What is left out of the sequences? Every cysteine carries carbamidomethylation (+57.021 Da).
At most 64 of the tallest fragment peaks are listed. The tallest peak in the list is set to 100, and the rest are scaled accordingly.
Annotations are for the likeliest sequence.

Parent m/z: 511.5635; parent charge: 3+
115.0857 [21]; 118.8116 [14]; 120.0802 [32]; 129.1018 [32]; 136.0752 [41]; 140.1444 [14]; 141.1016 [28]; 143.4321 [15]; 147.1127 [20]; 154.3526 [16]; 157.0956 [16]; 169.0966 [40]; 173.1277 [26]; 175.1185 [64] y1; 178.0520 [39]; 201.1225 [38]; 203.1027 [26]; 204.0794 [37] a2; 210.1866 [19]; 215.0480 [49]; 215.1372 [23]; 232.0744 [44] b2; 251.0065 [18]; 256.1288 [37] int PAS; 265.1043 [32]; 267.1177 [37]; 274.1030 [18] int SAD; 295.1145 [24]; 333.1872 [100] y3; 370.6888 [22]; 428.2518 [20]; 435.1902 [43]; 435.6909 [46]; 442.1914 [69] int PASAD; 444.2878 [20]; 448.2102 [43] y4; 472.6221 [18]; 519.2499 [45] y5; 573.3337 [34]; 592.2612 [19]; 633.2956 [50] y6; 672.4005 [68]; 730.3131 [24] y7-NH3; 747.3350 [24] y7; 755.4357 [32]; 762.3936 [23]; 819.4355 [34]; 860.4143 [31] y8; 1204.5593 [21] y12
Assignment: ACPASADLNNADGTR [firm]
Mods: only the fixed ones
Calculated monoisotopic mass: 1531.6685 Da
Error: +0.1 ppm
Matched intensity: 38%
Cleavages seen: 9 of 14
Measured neutral mass: 1531.669 Da

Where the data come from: Experimental condition: organism: bacterioplankton community (unclassified bacteria); material: seawater, 0.2-3 µm filter fraction (free-living bacteria); setting: coastal North Sea, 1 m depth, spring phytoplankton bloom; time: sampling day 7; time of day: 9 pm (late); fraction: gel slice 20. Cleavage enzyme: trypsin. Instrument: Q Exactive; fragmentation: HCD.